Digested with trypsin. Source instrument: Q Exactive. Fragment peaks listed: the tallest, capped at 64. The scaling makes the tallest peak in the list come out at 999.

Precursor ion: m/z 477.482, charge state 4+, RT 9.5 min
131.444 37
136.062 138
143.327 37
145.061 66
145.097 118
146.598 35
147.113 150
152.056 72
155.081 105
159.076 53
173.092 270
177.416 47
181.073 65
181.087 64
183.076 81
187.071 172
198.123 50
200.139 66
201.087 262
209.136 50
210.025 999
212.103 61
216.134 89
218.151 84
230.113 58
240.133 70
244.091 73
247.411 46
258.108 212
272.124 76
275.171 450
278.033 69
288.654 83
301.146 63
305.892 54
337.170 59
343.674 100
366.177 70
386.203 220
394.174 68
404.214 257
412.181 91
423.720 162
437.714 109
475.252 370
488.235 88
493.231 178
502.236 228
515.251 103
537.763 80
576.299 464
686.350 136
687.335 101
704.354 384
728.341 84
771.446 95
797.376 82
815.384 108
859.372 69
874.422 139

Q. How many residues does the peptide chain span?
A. 20 amino acid residues.

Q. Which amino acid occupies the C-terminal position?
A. Residue: lysine (K).

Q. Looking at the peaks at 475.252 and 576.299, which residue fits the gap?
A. The step is 101.047; threonine (T) has residue mass 101.048 and matches it.

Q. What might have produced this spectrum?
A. SKKESGEGAEAEGATAEGAK (0.99)

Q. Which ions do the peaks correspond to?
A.
int(SG)	145.061
int(AT-CO)	145.097
y1	147.113
int(AT-H2O)	155.081
int(GE-CO)	159.076
int(AT)	173.092
int(AE-H2O)	183.076
int(GE)	187.071
b2-H2O	198.123
y2-H2O	200.139
int(AE)	201.087
int(GAT-H2O)	212.103
b2	216.134
y2	218.151
int(GAT)	230.113
int(GEG)	244.091
int(EGA)	258.108
int(AEA)	272.124
y3	275.171
y6 2+	288.654
y8-H2O 2+	343.674
y4-H2O	386.203
y4	404.214
b9 2+	437.714
y5	475.252
b10-H2O 2+	493.231
b10 2+	502.236
b11 2+	537.763
y6	576.299
y8-H2O	686.350
y8-NH3	687.335
y8	704.354
y9-H2O	815.384
b9	874.422

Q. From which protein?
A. Myristoylated alanine-rich C-kinase substrate (Marcks, P26645), residues 167 to 186.